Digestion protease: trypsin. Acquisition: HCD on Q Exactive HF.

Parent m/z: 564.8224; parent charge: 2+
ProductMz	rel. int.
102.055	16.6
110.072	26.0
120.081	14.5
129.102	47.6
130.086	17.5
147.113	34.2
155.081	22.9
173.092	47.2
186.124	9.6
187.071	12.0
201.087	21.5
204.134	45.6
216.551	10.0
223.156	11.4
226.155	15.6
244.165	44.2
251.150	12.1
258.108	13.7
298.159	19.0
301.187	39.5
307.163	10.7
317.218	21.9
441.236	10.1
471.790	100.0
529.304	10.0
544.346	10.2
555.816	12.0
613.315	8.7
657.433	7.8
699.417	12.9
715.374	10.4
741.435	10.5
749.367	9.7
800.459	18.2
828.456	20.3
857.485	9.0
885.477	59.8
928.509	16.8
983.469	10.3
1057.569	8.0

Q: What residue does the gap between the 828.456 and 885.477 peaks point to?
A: The peaks are 57.021 apart, matching glycine (G) with residue mass 57.021.

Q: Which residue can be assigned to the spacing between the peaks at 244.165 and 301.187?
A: With a residue mass of 57.021, glycine (G) matches the gap of 57.022.

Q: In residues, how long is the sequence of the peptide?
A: Residue count: 11.

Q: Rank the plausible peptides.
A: ADAIRTSLGPK 0.99

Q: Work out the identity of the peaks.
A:
* 129.10 = y1-18
* 130.09 = y1-17
* 147.11 = y1
* 155.08 = int GP
* 187.07 = b2
* 226.16 = y2-18
* 244.17 = y2
* 258.11 = b3
* 301.19 = y3
* 471.79 = y9^2
* 529.30 = y10^2
* 555.82 = prec-18^2
* 715.37 = b7
* 800.46 = a8
* 828.46 = b8
* 857.49 = a9
* 885.48 = b9

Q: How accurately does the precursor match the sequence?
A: Theory gives m/z 564.8222; the error is then +0.3 ppm.

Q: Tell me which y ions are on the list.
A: y1, y2, y3, y9 and y10.

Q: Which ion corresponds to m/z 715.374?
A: Peak at m/z 715.374, assigned b7: the first 7 residues (ADAIRTS), charge 1+.

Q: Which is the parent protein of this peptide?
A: T-complex protein 1 subunit delta (Cct4, P80315), residues 45 to 55.